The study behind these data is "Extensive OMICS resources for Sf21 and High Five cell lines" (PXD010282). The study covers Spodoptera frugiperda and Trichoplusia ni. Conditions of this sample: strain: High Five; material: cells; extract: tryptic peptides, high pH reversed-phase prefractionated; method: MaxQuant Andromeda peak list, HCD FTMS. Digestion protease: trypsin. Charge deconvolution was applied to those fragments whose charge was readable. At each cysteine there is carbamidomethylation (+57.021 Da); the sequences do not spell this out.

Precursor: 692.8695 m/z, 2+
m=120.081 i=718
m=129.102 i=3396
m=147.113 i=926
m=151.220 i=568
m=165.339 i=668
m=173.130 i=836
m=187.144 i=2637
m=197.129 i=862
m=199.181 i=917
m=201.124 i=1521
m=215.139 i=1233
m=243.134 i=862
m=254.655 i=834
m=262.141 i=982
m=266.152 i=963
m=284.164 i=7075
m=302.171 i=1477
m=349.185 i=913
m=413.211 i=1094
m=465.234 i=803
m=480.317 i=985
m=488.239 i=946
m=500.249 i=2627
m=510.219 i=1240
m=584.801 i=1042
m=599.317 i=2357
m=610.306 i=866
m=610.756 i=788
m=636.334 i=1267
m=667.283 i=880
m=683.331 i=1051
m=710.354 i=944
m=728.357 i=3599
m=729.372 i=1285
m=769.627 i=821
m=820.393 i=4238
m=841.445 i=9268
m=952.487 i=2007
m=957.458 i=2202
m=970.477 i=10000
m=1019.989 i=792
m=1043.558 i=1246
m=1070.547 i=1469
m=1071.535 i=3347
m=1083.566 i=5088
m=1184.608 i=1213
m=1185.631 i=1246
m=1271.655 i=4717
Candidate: ISTLELEVSEHK, probability 0.99
PTMs: none; Precursor error: -0.1 ppm; Bonds covered: 10 of 11; Measured neutral mass: 1383.724 Da
Peak assignments:
129.102 → y1-H2O+
147.113 → y1+
173.130 → a2+
187.144 → int TL-CO
197.129 → int TL-H2O
201.124 → b2+
215.139 → int TL
243.134 → int LE
284.164 → b3-H2O+
302.171 → b3+
413.211 → y3+
500.249 → y4+
599.317 → y5+
636.334 → y11++
710.354 → y6-H2O+
728.357 → y6+
841.445 → y7+
952.487 → y8-H2O+
970.477 → y8+
1083.566 → y9+
1184.608 → y10+
1271.655 → y11+